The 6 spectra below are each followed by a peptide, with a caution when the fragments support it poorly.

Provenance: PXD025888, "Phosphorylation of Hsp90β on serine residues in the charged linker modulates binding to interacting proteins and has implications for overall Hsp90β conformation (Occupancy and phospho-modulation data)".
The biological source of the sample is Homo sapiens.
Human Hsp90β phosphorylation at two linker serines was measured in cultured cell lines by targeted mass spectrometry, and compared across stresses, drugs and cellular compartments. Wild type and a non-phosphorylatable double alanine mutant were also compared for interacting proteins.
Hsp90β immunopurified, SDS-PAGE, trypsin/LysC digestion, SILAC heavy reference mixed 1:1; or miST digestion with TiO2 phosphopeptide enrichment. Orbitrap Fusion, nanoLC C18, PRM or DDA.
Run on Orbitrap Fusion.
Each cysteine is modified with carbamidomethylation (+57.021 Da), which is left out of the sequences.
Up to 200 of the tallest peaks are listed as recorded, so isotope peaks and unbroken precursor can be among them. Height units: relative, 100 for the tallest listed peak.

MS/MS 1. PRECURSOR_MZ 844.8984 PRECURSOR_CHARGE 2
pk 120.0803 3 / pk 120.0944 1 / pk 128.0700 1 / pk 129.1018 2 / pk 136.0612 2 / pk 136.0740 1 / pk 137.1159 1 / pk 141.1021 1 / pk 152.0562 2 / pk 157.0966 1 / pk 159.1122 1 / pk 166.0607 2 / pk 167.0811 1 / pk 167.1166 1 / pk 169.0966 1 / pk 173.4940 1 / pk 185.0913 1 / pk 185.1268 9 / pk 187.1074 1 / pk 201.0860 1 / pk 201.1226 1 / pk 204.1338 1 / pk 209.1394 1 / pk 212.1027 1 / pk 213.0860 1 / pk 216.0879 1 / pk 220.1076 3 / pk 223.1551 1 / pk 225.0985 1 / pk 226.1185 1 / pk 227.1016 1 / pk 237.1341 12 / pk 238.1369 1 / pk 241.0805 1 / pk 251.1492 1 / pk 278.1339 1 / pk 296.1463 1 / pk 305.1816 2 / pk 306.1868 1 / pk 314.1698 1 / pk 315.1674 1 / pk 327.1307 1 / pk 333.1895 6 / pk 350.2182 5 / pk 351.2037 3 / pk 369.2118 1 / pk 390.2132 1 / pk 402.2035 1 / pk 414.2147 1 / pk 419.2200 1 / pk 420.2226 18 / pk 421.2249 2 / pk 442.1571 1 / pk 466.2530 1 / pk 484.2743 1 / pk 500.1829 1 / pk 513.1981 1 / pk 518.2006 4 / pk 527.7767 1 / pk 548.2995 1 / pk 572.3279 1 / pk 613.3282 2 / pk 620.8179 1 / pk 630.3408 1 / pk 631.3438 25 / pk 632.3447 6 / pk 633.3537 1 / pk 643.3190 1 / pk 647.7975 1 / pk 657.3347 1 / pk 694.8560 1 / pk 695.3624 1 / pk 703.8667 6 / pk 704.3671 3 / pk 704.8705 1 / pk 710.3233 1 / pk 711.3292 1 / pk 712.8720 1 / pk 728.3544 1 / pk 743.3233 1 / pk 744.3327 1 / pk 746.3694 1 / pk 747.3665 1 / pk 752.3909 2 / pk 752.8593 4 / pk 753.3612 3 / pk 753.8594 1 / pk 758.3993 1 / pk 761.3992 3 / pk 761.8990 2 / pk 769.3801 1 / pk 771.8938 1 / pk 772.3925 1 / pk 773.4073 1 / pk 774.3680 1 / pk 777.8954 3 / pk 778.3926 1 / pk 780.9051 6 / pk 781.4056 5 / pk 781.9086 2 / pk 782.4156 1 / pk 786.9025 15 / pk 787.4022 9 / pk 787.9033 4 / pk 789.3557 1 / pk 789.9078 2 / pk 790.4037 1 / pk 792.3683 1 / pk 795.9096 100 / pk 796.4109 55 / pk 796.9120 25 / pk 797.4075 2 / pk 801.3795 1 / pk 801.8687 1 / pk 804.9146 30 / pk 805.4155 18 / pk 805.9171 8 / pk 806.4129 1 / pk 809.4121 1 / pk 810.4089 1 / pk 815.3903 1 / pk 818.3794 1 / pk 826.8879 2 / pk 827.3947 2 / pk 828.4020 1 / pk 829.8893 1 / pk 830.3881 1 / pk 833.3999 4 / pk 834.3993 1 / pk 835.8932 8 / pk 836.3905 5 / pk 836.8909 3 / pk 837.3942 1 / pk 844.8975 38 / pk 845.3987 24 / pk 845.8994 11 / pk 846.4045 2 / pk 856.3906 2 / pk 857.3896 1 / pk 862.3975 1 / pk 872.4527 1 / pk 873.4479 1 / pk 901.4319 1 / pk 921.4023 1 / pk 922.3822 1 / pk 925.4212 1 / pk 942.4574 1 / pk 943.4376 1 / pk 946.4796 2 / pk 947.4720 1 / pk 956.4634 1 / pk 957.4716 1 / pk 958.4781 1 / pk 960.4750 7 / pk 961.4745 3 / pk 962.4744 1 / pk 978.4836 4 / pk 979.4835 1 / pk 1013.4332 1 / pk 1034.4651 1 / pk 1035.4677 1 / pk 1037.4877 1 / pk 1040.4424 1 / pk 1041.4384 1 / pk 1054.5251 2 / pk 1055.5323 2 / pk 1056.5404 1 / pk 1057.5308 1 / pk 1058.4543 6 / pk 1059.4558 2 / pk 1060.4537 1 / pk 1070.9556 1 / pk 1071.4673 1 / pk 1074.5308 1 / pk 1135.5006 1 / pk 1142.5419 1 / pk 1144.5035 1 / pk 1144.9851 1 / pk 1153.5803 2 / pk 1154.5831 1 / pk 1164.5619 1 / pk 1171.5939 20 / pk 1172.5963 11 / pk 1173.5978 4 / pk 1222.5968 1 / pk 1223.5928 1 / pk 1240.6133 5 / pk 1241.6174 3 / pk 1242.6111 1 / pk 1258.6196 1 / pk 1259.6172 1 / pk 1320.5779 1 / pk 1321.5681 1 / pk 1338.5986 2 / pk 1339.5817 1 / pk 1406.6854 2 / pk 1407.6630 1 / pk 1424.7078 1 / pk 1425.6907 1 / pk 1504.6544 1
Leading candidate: SPR[Label:13C(6)15N(4)]S[Phospho]PQLSDFGLER[Label:13C(6)15N(4)]
Match confidence: 0.85
Could also be: S[Phospho]PR[Label:13C(6)15N(4)]SPQLSDFGLER[Label:13C(6)15N(4)] (prob. 0.10)
Too few site-determining ions to place the modification firmly.
Monoisotopic mass: 1687.7834 Da
Intensity explained: 65%
Protein's organism: Homo sapiens
Fragment assignments for the leading candidate: y1 at 185.1268 | y2 at 314.1698 | y4 at 484.2743 | y5 at 631.3438 | y6 at 746.3694 | y7 at 833.3999 | y8 at 946.4796 | y9 at 1074.5308 | y10 at 1171.5939 | y11 at 1338.5986 | y13²⁺ at 801.3795 | b2 at 185.0913 | b3 at 351.2037 | b4 at 518.2006 | b7 at 856.3906 | b8 at 943.4376 | b9 at 1058.4543 | b13 at 1504.6544 | y1-H2O at 167.1166 | y5-H2O at 613.3282 | y6-H2O at 728.3544 | y7-H2O at 815.3903 | y9-NH3 at 1057.5308 | y10-H2O at 1153.5803 | y11-H3PO4 at 1240.6133 | y11-H2O at 1320.5779 | y11-H3PO4²⁺ at 620.8179 | y13-H3PO4²⁺ at 752.3909 | y13-H2O²⁺ at 792.3683 | b2-H2O at 167.0811 | b3-H2O at 333.1895 | b4-H3PO4 at 420.2226 | b4-H2O at 500.1829 | b8-H2O at 925.4212 | b9-H3PO4 at 960.4750 | b9-H2O at 1040.4424 | b11-H3PO4 at 1164.5619 | b13-H3PO4 at 1406.6854 | b13-NH3²⁺ at 744.3327 | a2 at 157.0966 | a7 at 828.4020 | parent-H3PO4²⁺ at 795.9096 | parent-H2O²⁺ at 835.8932 | parent²⁺ at 844.8975 | int(LS) at 201.1226 | int(PQ) at 226.1185 | immonium F at 120.0803 | b4-H3PO4 M+1 at 421.2249 | y5 M+1 at 632.3447 | y5 M+2 at 633.3537 | y6 M+1 at 747.3665 | parent-H3PO4²⁺ M+1 at 796.4109 | parent-H3PO4²⁺ M+2 at 796.9120 | parent-H3PO4²⁺ M+3 at 797.4075 | y13²⁺ M+1 at 801.8687 | y7 M+1 at 834.3993 | parent-H2O²⁺ M+1 at 836.3905 | parent-H2O²⁺ M+2 at 836.8909 | parent-H2O²⁺ M+3 at 837.3942 | parent²⁺ M+1 at 845.3987 | parent²⁺ M+2 at 845.8994 | parent²⁺ M+3 at 846.4045 | b7 M+1 at 857.3896 | y8 M+1 at 947.4720 | b9-H3PO4 M+1 at 961.4745 | b9-H3PO4 M+2 at 962.4744 | b9-H2O M+1 at 1041.4384 | b9 M+1 at 1059.4558 | b9 M+2 at 1060.4537 | y10-H2O M+1 at 1154.5831 | y10 M+1 at 1172.5963 | y10 M+2 at 1173.5978 | y11-H3PO4 M+1 at 1241.6174 | y11-H3PO4 M+2 at 1242.6111 | y11-H2O M+1 at 1321.5681 | y11 M+1 at 1339.5817

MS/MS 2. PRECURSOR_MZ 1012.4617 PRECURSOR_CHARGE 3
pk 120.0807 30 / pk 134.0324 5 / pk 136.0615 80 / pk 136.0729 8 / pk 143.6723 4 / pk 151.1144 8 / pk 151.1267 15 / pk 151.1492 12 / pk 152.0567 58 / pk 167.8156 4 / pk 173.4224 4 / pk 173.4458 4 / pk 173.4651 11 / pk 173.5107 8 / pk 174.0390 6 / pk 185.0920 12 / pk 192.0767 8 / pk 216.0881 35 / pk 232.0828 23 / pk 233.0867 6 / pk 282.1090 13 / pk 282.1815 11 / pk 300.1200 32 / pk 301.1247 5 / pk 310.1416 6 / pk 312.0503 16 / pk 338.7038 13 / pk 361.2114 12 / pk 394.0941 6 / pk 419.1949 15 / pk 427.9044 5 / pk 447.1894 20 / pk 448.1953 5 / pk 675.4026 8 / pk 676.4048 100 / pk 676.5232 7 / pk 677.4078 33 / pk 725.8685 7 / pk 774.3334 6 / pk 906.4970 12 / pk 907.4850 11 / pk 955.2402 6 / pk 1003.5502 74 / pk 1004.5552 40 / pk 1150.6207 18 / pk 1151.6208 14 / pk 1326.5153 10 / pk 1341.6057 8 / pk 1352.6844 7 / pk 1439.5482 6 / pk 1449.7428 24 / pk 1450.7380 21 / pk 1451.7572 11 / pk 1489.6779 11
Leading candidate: unidentified

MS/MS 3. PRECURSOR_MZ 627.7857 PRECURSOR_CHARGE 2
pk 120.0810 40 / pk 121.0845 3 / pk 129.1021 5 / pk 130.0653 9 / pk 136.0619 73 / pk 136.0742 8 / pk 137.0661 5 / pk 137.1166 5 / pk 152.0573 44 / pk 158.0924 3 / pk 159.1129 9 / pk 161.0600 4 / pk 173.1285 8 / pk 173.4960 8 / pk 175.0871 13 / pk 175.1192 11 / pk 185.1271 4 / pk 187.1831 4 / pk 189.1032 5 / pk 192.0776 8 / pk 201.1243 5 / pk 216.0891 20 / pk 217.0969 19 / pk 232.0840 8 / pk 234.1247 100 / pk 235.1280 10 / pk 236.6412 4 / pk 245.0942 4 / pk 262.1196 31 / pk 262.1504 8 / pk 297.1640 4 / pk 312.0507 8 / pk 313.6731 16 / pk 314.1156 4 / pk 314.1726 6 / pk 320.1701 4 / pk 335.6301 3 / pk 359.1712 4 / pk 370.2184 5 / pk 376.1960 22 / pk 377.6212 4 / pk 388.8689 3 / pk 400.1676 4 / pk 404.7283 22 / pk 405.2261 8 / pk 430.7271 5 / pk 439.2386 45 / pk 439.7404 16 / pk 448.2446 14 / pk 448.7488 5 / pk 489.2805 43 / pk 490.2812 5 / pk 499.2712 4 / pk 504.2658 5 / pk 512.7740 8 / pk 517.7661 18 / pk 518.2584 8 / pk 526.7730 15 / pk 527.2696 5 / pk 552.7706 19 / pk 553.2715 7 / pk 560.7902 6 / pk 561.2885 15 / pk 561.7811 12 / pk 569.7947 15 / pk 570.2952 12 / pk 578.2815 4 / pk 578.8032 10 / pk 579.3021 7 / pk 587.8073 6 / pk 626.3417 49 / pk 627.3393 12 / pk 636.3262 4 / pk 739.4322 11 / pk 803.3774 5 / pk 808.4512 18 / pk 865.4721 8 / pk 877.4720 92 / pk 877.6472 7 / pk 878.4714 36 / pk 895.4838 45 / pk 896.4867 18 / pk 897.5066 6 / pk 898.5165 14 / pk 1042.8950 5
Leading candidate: NFSS[Phospho]LHLNSR
Match confidence: 0.99
Monoisotopic mass: 1253.5554 Da
Intensity explained: 38%
Protein's organism: Homo sapiens
Fragment assignments: y1 at 175.1192 | y2 at 262.1504 | y3 at 376.1960 | y4 at 489.2805 | y5²⁺ at 313.6731 | y6 at 739.4322 | y6²⁺ at 370.2184 | b2 at 262.1196 | y1-NH3 at 158.0924 | y3-NH3 at 359.1712 | y7-H3PO4 at 808.4512 | y7-H3PO4²⁺ at 404.7283 | y8-H3PO4 at 895.4838 | y8-H3PO4²⁺ at 448.2446 | b2-NH3 at 245.0942 | a2 at 234.1247 | parent-H3PO4²⁺ at 578.8032 | immonium F at 120.0810 | immonium F M+1 at 121.0845 | a2 M+1 at 235.1280 | y5²⁺ M+1 at 314.1726 | y7-H3PO4²⁺ M+1 at 405.2261 | y8-H3PO4²⁺ M+1 at 448.7488 | y4 M+1 at 490.2812 | parent-H3PO4²⁺ M+1 at 579.3021 | y8-H3PO4 M+1 at 896.4867

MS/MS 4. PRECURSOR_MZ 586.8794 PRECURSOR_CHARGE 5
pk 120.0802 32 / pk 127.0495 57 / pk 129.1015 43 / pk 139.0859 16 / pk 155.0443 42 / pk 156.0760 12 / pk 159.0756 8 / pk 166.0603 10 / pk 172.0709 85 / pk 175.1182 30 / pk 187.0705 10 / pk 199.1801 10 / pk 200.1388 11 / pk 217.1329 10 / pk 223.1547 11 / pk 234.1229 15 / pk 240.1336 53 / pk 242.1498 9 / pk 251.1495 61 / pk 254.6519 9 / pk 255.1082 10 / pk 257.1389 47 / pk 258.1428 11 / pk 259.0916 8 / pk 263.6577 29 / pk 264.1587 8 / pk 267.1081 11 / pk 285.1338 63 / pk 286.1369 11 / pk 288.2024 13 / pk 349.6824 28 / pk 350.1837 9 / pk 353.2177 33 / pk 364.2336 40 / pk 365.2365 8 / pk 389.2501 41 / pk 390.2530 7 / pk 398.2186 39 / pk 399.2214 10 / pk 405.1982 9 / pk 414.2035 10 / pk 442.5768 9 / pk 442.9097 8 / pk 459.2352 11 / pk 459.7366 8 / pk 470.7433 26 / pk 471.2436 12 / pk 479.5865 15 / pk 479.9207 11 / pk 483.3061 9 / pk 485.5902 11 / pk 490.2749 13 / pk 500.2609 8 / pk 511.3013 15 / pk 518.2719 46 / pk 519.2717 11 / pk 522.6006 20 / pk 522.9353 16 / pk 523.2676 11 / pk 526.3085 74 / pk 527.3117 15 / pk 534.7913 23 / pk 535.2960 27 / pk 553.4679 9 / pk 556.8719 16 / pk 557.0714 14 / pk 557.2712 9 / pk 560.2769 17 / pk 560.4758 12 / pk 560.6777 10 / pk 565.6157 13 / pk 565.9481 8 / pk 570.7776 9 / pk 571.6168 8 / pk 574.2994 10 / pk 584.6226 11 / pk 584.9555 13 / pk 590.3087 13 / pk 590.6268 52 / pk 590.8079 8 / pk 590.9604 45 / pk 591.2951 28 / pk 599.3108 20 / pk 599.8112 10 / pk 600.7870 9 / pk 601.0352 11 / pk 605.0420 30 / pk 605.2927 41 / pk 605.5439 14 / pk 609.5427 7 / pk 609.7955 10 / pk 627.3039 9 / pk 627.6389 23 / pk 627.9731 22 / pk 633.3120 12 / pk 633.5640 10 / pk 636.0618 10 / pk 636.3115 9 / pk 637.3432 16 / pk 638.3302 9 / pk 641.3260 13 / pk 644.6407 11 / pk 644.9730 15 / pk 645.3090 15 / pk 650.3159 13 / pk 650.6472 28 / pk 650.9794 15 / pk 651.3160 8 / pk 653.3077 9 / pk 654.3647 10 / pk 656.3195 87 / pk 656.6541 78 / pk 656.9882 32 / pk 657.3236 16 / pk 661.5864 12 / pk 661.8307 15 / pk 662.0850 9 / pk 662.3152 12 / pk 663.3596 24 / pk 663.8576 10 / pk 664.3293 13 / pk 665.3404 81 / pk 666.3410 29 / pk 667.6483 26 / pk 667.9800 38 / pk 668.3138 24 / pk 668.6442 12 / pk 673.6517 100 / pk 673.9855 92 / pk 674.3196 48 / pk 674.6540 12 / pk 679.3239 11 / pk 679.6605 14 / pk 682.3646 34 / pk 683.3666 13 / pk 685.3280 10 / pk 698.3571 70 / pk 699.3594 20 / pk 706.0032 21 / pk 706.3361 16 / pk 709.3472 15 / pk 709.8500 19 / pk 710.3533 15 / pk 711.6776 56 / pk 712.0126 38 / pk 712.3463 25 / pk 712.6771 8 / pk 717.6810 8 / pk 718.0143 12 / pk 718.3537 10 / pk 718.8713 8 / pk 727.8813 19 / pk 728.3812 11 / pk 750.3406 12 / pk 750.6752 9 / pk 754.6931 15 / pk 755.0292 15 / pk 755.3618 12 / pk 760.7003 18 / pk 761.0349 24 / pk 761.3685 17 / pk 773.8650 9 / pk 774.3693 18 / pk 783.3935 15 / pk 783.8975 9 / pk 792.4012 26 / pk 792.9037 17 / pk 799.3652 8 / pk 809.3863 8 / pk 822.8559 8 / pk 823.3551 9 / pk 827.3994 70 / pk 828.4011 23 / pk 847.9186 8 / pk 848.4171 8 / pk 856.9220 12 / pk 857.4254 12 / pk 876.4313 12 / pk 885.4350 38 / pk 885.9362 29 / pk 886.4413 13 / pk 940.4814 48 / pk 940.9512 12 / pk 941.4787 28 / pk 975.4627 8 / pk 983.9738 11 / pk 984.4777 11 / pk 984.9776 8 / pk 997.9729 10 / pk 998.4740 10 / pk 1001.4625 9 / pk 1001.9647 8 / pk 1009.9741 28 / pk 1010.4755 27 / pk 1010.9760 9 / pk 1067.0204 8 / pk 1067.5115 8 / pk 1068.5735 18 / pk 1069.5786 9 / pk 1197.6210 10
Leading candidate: GNLLHFPSS[Phospho]QGEEEKEKLEGDHTIR
Match confidence: 0.65
Could also be: GNLLHFPS[Phospho]SQGEEEKEKLEGDHTIR (prob. 0.30)
Too few site-determining ions to place the modification firmly.
Protein's organism: Homo sapiens
Fragment assignments for the leading candidate: y1 at 175.1182 | y2 at 288.2024 | y3 at 389.2501 | y4 at 526.3085 | y4²⁺ at 263.6577 | y6 at 698.3571 | y6²⁺ at 349.6824 | y7 at 827.3994 | y7²⁺ at 414.2035 | y8 at 940.4814 | y8²⁺ at 470.7433 | y9 at 1068.5735 | y9²⁺ at 534.7913 | y10 at 1197.6210 | y10²⁺ at 599.3108 | y11²⁺ at 663.3596 | y11³⁺ at 442.5768 | y12²⁺ at 727.8813 | y12³⁺ at 485.5902 | y13²⁺ at 792.4012 | y14²⁺ at 856.9220 | y14³⁺ at 571.6168 | y15²⁺ at 885.4350 | y15³⁺ at 590.6268 | y16³⁺ at 633.3120 | y19³⁺ at 750.3406 | y20³⁺ at 799.3652 | b2 at 172.0709 | b5 at 535.2960 | b6 at 682.3646 | y4-H2O²⁺ at 254.6519 | y7-H2O at 809.3863 | y7-H2O²⁺ at 405.1982 | y10-H2O²⁺ at 590.3087 | y12-H2O²⁺ at 718.8713 | y13-H2O²⁺ at 783.3935 | y14-H2O²⁺ at 847.9186 | y15-H2O²⁺ at 876.4313 | y16-NH3²⁺ at 940.9512 | y17-H3PO4²⁺ at 983.9738 | b2-NH3 at 155.0443 | b5-NH3 at 518.2719 | b6-NH3 at 665.3404 | a6 at 654.3647 | int(GE-CO) at 159.0756 | int(GE) at 187.0705 | int(LH-CO) at 223.1547 | int(EK-H2O) at 240.1336 | int(LH) at 251.1495 | int(HF-CO) at 257.1389 | int(EK) at 258.1428 | int(EE) at 259.0916 | int(HF) at 285.1338 | int(LLH) at 364.2336 | int(LHF) at 398.2186 | int(LLHF) at 511.3013 | immonium F at 120.0802 | y4²⁺ M+1 at 264.1587 | int(HF) M+1 at 286.1369 | y6²⁺ M+1 at 350.1837 | int(LLH) M+1 at 365.2365 | y3 M+1 at 390.2530 | int(LHF) M+1 at 399.2214 | y11³⁺ M+1 at 442.9097 | y8²⁺ M+1 at 471.2436 | b5-NH3 M+1 at 519.2717 | y4 M+1 at 527.3117 | y10-H2O²⁺ M+1 at 590.8079 | y15³⁺ M+1 at 590.9604 | y15³⁺ M+2 at 591.2951 | y10²⁺ M+1 at 599.8112 | y11²⁺ M+1 at 663.8576 | b6-NH3 M+1 at 666.3410 | b6 M+1 at 683.3666 | y6 M+1 at 699.3594 | y12²⁺ M+1 at 728.3812 | y19³⁺ M+1 at 750.6752 | y13-H2O²⁺ M+1 at 783.8975 | y13²⁺ M+1 at 792.9037 | y7 M+1 at 828.4011 | y14-H2O²⁺ M+1 at 848.4171 | y14²⁺ M+1 at 857.4254 | y15²⁺ M+1 at 885.9362 | y15²⁺ M+2 at 886.4413 | y8 M+1 at 941.4787 | y17-H3PO4²⁺ M+1 at 984.4777 | y17-H3PO4²⁺ M+2 at 984.9776 | y9 M+1 at 1069.5786

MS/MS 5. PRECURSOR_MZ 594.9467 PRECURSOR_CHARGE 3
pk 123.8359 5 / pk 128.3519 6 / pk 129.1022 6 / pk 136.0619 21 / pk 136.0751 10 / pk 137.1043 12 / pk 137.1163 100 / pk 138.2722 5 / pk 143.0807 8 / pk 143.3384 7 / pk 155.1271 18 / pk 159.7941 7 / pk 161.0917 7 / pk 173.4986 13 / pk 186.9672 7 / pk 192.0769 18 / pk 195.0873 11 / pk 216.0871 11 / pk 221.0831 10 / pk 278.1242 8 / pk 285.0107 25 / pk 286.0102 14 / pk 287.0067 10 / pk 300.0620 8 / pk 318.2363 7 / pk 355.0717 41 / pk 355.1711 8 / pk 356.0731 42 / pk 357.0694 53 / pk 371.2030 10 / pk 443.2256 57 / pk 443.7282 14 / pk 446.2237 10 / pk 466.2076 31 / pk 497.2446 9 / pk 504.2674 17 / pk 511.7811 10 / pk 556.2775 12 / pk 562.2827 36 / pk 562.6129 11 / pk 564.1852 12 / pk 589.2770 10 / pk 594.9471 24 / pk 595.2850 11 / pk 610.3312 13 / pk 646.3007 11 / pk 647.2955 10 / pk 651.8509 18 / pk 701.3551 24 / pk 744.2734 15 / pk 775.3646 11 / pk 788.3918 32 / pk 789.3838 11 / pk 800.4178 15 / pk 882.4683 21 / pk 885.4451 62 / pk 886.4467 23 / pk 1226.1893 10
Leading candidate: unknown

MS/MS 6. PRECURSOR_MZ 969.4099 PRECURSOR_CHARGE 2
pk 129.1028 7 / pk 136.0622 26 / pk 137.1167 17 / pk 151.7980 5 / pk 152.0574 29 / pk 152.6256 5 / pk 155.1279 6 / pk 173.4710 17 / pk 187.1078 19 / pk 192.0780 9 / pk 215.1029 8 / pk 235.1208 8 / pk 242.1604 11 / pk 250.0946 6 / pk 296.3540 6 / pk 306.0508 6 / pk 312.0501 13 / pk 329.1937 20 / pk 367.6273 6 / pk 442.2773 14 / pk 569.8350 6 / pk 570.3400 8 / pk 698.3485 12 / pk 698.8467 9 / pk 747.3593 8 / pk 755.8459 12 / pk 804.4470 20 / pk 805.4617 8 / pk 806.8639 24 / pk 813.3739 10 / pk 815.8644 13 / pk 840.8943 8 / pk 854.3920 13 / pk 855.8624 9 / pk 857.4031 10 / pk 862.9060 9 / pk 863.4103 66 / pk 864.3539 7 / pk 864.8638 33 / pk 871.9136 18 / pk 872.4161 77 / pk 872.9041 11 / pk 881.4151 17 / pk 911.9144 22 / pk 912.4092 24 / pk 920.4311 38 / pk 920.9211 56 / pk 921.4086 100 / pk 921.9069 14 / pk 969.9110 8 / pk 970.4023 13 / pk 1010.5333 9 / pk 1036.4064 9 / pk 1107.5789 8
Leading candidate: DVDDGSGSPHS[Phospho]PHQLSSK[Label:13C(6)15N(2)]
Match confidence: 0.85
Could also be: DVDDGSGS[Phospho]PHSPHQLSSK[Label:13C(6)15N(2)] (prob. 0.10)
Too few site-determining ions to place the modification firmly.
Monoisotopic mass: 1936.8044 Da
Intensity explained: 49%
Protein's organism: Homo sapiens
Fragment assignments for the leading candidate: y1 at 155.1279 | y2 at 242.1604 | y3 at 329.1937 | y4 at 442.2773 | y5 at 570.3400 | y7 at 804.4470 | y17²⁺ at 911.9144 | b2 at 215.1029 | y1-H2O at 137.1167 | y9-H3PO4 at 1010.5333 | y10-H3PO4 at 1107.5789 | y14-H3PO4²⁺ at 698.3485 | y15-H3PO4²⁺ at 755.8459 | y16-H3PO4²⁺ at 813.3739 | y17-H3PO4²⁺ at 862.9060 | b11-H3PO4 at 1036.4064 | a2 at 187.1078 | parent-H3PO4²⁺ at 920.4311 | y14-H3PO4²⁺ M+1 at 698.8467 | y7 M+1 at 805.4617 | y17²⁺ M+1 at 912.4092 | parent-H3PO4²⁺ M+1 at 920.9211 | parent-H3PO4²⁺ M+2 at 921.4086 | parent-H3PO4²⁺ M+3 at 921.9069